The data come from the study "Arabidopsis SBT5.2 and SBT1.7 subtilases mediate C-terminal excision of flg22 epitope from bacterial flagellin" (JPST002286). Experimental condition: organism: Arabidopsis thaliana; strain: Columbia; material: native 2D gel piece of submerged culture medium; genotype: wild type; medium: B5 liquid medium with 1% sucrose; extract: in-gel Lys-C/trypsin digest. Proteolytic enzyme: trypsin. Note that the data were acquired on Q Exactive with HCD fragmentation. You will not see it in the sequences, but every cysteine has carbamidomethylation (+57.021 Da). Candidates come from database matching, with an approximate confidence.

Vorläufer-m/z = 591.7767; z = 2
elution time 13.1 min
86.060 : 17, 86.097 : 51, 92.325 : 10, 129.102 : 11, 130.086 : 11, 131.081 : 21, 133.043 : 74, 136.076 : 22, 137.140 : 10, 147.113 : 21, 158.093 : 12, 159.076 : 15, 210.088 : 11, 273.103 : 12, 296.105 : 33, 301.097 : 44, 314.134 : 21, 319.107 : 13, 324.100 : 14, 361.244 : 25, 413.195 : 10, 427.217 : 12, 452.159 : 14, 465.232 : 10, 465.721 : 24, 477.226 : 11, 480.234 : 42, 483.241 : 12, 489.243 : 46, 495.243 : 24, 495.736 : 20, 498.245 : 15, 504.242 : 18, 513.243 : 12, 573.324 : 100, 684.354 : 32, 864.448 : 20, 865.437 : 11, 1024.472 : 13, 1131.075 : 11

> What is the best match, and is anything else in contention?
#1 GTCYQPDTIK: 99%

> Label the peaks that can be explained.
  86.097 immonium L/I
  129.102 y1-H2O
  130.086 y1-NH3
  131.081 a2
  133.043 immonium C(cam)
  136.076 immonium Y
  147.113 y1
  159.076 b2
  296.105 internal CY-CO
  301.097 b3-H2O
  314.134 internal PDT
  319.107 b3
  324.100 internal CY
  361.244 y3
  427.217 internal PDTI
  452.159 internal CYQ
  573.324 y5
  684.354 y6-NH3
  864.448 y7
  1024.472 y8